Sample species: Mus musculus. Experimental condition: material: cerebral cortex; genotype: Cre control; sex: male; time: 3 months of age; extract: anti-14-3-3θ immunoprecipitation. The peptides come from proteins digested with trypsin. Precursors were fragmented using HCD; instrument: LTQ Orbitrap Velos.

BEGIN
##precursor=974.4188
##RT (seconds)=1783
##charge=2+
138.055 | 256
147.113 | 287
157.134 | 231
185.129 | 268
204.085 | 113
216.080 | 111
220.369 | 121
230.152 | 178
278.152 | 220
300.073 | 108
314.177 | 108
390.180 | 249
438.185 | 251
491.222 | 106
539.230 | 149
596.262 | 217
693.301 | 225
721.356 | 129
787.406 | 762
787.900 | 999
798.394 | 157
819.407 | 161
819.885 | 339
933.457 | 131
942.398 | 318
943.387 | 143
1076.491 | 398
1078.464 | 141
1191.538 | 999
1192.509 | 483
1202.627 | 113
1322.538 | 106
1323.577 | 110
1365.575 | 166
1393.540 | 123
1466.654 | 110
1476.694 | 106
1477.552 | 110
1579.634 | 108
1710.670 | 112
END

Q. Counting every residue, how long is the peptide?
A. A total of 16 residues.

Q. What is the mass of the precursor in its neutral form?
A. Take the m/z, subtract 1.00728, multiply what remains by 2, and you get 1946.823 Da.

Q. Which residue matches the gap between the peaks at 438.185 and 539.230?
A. The separation is 101.045, consistent with threonine (T) at residue mass 101.048.

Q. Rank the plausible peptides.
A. LAEQAERYDDM(+15.99)ATC(+57.02)MK
How sure: secure, 99%
Next best: -

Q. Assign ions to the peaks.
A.
- 1191.538: b10
- 1076.491: b9
- 147.113: y1
- 185.129: b2
- 438.185: y3
- 157.134: a2
- 278.152: y2
- 596.262: b10(2+)
- 539.230: y4
- 314.177: b3

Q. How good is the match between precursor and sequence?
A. Theoretical m/z = 974.4159, thus error = +3.0 ppm.

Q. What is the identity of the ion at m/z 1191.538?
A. The ion observed at m/z 1191.538 is b10. It represents the first 10 residues (LAEQAERYDD), charge 1+.

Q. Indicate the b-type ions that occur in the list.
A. b2, b3, b9 and b10.

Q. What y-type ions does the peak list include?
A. y1, y2, y3 and y4.